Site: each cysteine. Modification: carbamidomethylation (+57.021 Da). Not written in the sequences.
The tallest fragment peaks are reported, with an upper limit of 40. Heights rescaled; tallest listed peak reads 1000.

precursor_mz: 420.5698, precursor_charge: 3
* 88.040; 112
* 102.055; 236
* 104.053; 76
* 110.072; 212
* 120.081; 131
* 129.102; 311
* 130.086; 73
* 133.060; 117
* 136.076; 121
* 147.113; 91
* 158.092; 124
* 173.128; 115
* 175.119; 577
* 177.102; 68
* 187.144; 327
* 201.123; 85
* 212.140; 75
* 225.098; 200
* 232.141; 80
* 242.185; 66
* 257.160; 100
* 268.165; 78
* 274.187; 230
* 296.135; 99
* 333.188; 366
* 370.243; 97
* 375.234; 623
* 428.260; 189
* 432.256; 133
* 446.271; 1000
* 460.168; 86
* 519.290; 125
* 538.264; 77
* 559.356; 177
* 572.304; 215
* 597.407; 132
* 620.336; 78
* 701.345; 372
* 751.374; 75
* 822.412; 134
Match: KLQSDELATVR (99%)
Mods: none | Formula: C53H94N16O19 | Calculated mass: 1258.6881 Da | Explained intensity: 58% | Neutral mass: 1258.688 Da | Stretches of unproven order: K1-L2, S4-D5
Fragment matches:
446.271 → y4
375.234 → y3
175.119 → y1
701.345 → b6
102.055 → imm. E
274.187 → y2
572.304 → b5
428.260 → y4-H2O
559.356 → y5
158.092 → y1-NH3
173.128 → internal-TV-CO
88.040 → imm. D
257.160 → y2-NH3
370.243 → b3
460.168 → internal-QSDE
201.123 → internal-TV
242.185 → b2

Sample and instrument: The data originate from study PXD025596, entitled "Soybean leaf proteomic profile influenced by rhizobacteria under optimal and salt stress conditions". Source species: Glycine max. The sample: material: leaf; setting: growth chamber, vermiculite; time: 28 days after planting. Protease for the digest: trypsin. Instrument of acquisition: Q Exactive HF.